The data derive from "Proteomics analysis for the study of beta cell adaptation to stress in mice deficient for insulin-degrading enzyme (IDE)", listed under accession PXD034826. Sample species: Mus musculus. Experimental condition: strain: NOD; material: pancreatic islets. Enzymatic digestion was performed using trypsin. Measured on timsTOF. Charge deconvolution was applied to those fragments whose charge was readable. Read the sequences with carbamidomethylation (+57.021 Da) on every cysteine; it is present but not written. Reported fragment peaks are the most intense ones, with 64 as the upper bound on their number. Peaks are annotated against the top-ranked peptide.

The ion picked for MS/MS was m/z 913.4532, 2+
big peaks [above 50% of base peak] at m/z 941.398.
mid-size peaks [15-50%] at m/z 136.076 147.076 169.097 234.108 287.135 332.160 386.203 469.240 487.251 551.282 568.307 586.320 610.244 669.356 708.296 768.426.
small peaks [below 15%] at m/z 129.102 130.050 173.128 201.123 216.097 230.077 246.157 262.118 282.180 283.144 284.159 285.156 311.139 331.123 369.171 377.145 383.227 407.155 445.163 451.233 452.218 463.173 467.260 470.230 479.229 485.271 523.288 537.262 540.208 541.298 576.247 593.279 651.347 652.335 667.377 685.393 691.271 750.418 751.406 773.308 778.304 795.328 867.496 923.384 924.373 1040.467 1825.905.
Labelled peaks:
- y1 +Q, 147.076
- y2 +S, 234.108
- y4 +ND, 463.173
- y5 +F, 610.244
- y6 +Y, 773.308
- y8 +PA, 941.398
- y9 +V, 1040.467
- b2 +TV, 201.123
- b5 +TNA, 487.251
- b6 +V, 586.320
- b7 +V, 685.393
- y1-NH3, 130.050
- y2-H2O, 216.097
- y3-H2O, 331.123
- y4-H2O, 445.163
- y8-H2O, 923.384
- y8-NH3, 924.373
- b3-H2O, 284.159
- b5-H2O, 469.240
- b6-H2O, 568.307
- b7-H2O, 667.377
- b8-H2O, 768.426
- b9-H2O, 867.496
- a2, 173.128
- parent, 1825.905
- int. PA, 169.097
- int. ND, 230.077
- int. FN, 262.118
- int. YF-CO, 283.144
- int. NAV, 285.156
- int. TNA, 287.135
- int. YF, 311.139
- int. PAY, 332.160
- int. FND, 377.145
- int. VTNA, 386.203
- int. PAYF, 479.229
- int. YFND, 540.208
- int. PAYFND, 708.296
- Imm-Y, 136.076
Assignment: TVTNAVVTVPAYFNDSQ, probability 99%
Mods: none
Molecular formula: C81H124N20O28
Theoretical neutral mass: 1824.8894 Da
Precursor error: +1.3 ppm
Cleavages seen: 11 of 16
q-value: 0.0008
From protein: Heat shock cognate 71 kDa protein (Hspa8, P63017)
Protein's organism: Mus musculus